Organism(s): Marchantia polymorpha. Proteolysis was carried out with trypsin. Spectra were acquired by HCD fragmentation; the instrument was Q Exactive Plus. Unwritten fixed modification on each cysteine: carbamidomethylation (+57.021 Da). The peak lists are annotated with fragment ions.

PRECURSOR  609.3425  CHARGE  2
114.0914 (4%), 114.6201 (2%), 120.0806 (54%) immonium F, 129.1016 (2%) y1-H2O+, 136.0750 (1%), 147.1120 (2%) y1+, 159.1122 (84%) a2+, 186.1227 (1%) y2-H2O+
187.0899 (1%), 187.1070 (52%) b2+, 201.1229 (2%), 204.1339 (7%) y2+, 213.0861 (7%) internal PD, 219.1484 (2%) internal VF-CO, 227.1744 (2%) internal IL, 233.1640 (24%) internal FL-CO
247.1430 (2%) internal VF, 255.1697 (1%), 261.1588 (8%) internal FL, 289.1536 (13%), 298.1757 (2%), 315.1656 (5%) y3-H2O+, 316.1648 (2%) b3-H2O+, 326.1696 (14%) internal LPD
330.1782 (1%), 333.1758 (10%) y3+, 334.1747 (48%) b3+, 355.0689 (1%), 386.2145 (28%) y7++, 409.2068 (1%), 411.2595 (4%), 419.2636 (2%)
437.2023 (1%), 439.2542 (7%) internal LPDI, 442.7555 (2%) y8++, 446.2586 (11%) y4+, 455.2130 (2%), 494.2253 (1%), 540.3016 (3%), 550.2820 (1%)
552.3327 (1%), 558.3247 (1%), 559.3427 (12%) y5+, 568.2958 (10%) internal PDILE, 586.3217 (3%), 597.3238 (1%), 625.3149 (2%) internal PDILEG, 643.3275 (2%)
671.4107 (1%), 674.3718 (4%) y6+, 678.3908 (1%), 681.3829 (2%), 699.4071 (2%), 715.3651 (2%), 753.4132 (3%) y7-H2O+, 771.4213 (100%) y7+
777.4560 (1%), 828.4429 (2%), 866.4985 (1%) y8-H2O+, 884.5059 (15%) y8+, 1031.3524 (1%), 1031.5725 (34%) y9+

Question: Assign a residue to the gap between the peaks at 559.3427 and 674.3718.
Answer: The gap is 115.0291, which matches aspartate (D), residue mass 115.0269.

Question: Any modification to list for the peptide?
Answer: No modifications to list.

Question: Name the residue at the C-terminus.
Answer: Lysine, K.

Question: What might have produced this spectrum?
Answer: SVFLPDILEGK (prob. 99%)

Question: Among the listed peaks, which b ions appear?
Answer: b2 and b3.